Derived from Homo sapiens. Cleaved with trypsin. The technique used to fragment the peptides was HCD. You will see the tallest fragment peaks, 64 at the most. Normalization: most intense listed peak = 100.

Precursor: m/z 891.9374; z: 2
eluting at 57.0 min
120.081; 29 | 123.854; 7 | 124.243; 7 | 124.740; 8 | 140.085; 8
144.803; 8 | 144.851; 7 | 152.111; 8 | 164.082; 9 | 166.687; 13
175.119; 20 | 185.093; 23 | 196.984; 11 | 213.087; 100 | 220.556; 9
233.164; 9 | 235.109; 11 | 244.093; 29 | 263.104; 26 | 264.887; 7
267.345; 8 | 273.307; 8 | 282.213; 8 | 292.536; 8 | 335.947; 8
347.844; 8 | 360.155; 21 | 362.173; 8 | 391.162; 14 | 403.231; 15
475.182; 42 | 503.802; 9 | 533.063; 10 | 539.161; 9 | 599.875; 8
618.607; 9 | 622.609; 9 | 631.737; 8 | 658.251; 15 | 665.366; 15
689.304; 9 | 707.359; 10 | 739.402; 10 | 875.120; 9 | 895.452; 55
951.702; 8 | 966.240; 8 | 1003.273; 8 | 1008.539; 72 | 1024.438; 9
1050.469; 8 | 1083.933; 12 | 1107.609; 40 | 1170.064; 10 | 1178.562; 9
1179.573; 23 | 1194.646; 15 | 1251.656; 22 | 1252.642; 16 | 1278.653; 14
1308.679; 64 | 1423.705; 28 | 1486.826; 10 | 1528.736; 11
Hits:
1. PDFDGGSVITEYVVER, confident, 99%
Mods: none
Theoretical neutral mass: 1781.8472 Da
Error: +7.3 ppm
Explained intensity: 57%
Observed mass: 1781.860 Da
Residues whose order the peaks leave open: P1-D2, T10-E11, Y12-V13, V14-E15
Peak identities: 120.081 = imm F, 175.119 = y1, 185.093 = a2, 213.087 = b2, 235.109 = int. DF-CO, 263.104 = int. DF, 360.155 = b3, 403.231 = y3, 475.182 = b4, 658.251 = b7-H2O, 665.366 = y5, 895.452 = y7, 1008.539 = y8, 1107.609 = y9, 1194.646 = y10, 1251.656 = y11, 1308.679 = y12, 1423.705 = y13